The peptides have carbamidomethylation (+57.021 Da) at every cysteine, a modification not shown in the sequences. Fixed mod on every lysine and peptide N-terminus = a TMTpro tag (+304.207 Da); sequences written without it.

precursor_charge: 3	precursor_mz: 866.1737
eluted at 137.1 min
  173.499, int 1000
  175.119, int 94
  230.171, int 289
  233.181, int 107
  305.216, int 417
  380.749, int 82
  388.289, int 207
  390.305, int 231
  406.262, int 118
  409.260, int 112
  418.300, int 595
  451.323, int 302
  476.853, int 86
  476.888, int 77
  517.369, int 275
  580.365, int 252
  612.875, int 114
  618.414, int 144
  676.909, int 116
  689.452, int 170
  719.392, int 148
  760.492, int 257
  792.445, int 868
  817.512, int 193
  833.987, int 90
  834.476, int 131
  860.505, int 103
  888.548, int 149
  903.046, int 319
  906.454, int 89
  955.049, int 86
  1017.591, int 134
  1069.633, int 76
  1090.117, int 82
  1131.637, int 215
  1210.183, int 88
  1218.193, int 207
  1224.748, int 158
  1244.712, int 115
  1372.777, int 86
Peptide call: IVTAAGAENIQKPDEK, probability 0.99
Elemental formula: C96[13C]21H197N23[15N]6O35
Precursor mass error: -2.3 ppm
Matched intensity: 63%
From protein: Sister chromatid cohesion protein PDS5 homolog A (Pds5a, Q6A026)
Precursor neutral mass: 2595.499 Da
Residues the ladder does not order: P13-D14
Peak labels:
| m/z | ion |
|---|---|
| 305.216 | intact tag |
| 390.305 | a1 |
| 418.300 | b1 |
| 451.323 | y1 |
| 517.369 | b2 |
| 580.365 | y2 |
| 612.875 | y5(2+) |
| 618.414 | b3 |
| 676.909 | y6(2+) |
| 689.452 | b4 |
| 760.492 | b5 |
| 792.445 | y4 |
| 817.512 | b6 |
| 860.505 | prec-NH3(3+) |
| 888.548 | b7 |
| 903.046 | b12(2+) |
| 1017.591 | b8 |
| 1090.117 | y15(2+) |
| 1131.637 | b9 |
| 1224.748 | y5 |
| 1244.712 | b10 |
| 1372.777 | b11 |

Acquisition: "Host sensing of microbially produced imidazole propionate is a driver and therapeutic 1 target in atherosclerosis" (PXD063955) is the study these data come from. The specimen is from Mus musculus. Protease for the digest: trypsin. The instrument was Orbitrap Fusion, and the fragmentation method was HCD.